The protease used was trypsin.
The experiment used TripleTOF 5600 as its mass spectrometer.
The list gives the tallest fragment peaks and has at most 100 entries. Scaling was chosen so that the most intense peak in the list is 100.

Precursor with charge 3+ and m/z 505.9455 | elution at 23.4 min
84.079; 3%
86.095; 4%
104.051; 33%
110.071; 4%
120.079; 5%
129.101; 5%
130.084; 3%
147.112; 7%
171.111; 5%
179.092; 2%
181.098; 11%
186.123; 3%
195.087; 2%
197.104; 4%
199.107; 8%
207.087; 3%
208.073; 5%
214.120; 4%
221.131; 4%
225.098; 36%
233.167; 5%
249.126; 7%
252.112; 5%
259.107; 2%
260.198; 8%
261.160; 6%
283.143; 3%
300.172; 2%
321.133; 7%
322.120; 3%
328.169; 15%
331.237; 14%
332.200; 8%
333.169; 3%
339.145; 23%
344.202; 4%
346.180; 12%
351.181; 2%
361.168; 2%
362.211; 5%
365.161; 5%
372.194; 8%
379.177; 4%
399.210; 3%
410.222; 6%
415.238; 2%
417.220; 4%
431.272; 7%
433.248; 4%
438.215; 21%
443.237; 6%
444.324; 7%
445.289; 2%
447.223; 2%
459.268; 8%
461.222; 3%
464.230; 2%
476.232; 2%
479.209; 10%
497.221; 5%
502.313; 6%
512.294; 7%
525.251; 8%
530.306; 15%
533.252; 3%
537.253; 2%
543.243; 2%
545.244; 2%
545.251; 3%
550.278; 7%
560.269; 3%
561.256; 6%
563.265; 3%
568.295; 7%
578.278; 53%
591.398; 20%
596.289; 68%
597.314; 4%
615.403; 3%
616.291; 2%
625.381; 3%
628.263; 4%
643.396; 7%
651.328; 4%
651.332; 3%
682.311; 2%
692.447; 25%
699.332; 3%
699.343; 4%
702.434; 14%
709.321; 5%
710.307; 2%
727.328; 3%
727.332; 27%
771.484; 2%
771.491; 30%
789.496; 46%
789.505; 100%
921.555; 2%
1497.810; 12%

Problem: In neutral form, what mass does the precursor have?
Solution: 1514.815 Da, i.e. (m/z − 1.00728) × 3.

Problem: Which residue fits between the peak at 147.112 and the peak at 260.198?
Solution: Gap 113.086: leucine or isoleucine (L/I), residue mass 113.084.

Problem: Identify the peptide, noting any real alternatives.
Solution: SHNVSAMPTFIALK (0.99)

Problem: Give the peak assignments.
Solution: immonium K-NH3 84.079 | immonium L/I 86.095 | b2-H2O++ 104.051 | immonium H 110.071 | immonium F 120.079 | y1-H2O 129.101 | y1-NH3 130.084 | y1 147.112 | int PT-CO 171.111 | int PT-H2O 181.098 | int NV-CO 186.123 | a2 197.104 | int PT 199.107 | b2-H2O 207.087 | int NV 214.120 | int TF-CO 221.131 | b2 225.098 | int FI-CO 233.167 | int TF 249.126 | int HN 252.112 | y2 260.198 | int FI 261.160 | b3-H2O 321.133 | b3-NH3 322.120 | int PTF-H2O 328.169 | y3 331.237 | int FIA 332.200 | b3 339.145 | int TFI-H2O 344.202 | int PTF 346.180 | int HNV 351.181 | int TFI 362.211 | int NVSA 372.194 | a4 410.222 | int TFIA 433.248 | b4 438.215 | y4 444.324 | int FIAL 445.289 | int PTFI 459.268 | b5 525.251 | int PTFIA 530.306 | a6 568.295 | b6-H2O 578.278 | y5 591.398 | b6 596.289 | int PTFIAL 643.396 | y6 692.447 | a7 699.332 | b7-H2O 709.321 | b7-NH3 710.307 | b7 727.328 | y7-H2O 771.484 | y7 789.496

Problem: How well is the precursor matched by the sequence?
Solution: Theoretical m/z = 505.9378, thus error = +15.2 ppm.

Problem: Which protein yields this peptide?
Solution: Thioredoxin (TRX-2_3, A0A095A2M4), residues 69 to 82.